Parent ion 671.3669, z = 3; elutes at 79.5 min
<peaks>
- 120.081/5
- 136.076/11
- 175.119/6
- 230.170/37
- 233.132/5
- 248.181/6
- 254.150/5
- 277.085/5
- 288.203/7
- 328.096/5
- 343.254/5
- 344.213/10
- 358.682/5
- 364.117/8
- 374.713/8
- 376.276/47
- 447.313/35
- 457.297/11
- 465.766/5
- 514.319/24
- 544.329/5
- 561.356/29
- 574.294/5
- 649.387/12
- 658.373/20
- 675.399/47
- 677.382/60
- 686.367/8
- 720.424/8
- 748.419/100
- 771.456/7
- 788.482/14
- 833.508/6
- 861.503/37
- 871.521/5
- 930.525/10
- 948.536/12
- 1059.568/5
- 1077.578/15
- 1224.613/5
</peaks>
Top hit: (tmt)-NLGYAISEM(ox)INNAK(tmt)
Assignment confidence: 0.99
Calculated mass: 2011.0814 Da
Explained intensity: 89%
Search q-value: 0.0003
Neutral mass: 2011.079 Da
Identified fragments:
- 376.28: y1+
- 447.31: y2+
- 561.36: y3+
- 675.40: y4+
- 788.48: y5+
- 344.21: b1+
- 457.30: b2+
- 514.32: b3+
- 677.38: b4+
- 748.42: b5+
- 861.50: b6+
- 948.54: b7+
- 1077.58: b8+
- 1224.61: b9+
- 544.33: y3-NH3+
- 658.37: y4-NH3+
- 771.46: y5-NH3+
- 871.52: y6-CH4SO+
- 930.53: b7-H2O+
- 1059.57: b8-H2O+
- 649.39: a4+
- 720.42: a5+
- 833.51: a6+
- 277.09: int. EM(ox)
- 364.12: int. SEM(ox)
- 136.08: imm(Y)
- 230.17: intact tag

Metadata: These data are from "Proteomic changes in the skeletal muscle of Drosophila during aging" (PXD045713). The sample was taken from Drosophila melanogaster. Experimental condition: run type: fraction series; strain: w1118; material: thorax (skeletal muscle), male; mixed conditions: age 1 week and 8 weeks; fraction: 14. enzyme=trypsin. How were the spectra acquired? On Orbitrap Fusion, using HCD.